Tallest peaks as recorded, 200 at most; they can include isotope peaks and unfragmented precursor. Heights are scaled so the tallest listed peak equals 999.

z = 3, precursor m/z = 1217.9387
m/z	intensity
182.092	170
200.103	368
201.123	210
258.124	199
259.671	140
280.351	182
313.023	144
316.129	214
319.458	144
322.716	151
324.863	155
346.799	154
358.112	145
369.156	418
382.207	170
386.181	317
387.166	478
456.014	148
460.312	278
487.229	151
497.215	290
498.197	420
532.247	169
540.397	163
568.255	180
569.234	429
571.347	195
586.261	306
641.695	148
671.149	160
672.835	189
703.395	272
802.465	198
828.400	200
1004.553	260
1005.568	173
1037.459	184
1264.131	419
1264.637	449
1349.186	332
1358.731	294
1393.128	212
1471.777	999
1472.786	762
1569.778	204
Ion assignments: y13+ 1471.777, y13+ iso1 1472.786, int(AWE) 387.166, b5-NH3+ 569.234, b4-NH3+ 498.197, b3-NH3+ 369.156, b2+ 200.103, b3+ 386.181, b5+ 586.261, b4-H2O+ 497.215, y4+ 460.312, y6+ 703.395, y9+ 1004.553, int(WE) 316.129, int(IS) 201.123, b7+ 828.400, int(AW) 258.124, y7+ 802.465, y5-NH3+ 571.347, b5-H2O+ 568.255, b2-H2O+ 182.092
First choice: QAWEAIEQGISIETWAETHPELQAMVDQSLLK, probability 0.90
Elemental formula: C162H251N41O53S | Error: +0.4 ppm | Share of listed intensity explained: 60% | Cleavages seen: 9 of 31 | Protein match: Ribulose bisphosphate carboxylase-like protein (CT1772, Q8KBL4) | Position in protein: 401-432 | Species: Chlorobaculum tepidum

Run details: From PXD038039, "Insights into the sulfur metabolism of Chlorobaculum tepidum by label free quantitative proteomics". The biological source of the sample is Chlorobaculum tepidum TLS. The sample: material: whole cell lysate; time: 20 hours post incubation. The digesting enzyme was trypsin. Spectra were acquired by HCD fragmentation.